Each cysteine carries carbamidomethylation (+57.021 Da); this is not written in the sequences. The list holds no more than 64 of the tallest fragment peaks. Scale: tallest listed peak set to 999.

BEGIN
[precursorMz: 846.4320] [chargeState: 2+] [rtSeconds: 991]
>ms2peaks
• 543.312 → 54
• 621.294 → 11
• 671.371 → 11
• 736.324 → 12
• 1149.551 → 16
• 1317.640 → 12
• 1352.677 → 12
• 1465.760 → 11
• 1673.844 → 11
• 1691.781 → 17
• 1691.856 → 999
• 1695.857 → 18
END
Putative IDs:
1. PEISGHDATLQPAIDK (prob. 0.90)
Calculated monoisotopic mass: 1690.8526 Da | Error: -1.9 ppm | Intensity explained: 96% | Bonds covered: 7 of 15 | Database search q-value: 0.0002 | Protein's organism: Akkermansia muciniphila | Specificity: one end was not made by the enzyme | Residues the ladder does not order: P1-E2, S4-H6, A8-L10, P12-A13, I14-K16
Labelled peaks: 543.312 y5, 671.371 y6, 1352.677 y13, 1465.760 y14, 621.294 b6, 736.324 b7, 1149.551 b11, 1317.640 b13, 1691.856 p

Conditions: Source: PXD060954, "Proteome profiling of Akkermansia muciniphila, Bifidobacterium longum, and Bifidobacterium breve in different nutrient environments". The sample was obtained from Akkermansia muciniphila ATCC BAA-835. Sample details: strain: ATCC BAA-835; treatment: monoculture; medium: BHI base medium; material: cell pellet; time: 24 h. Digested with trypsin. The spectra were recorded on timsTOF Pro.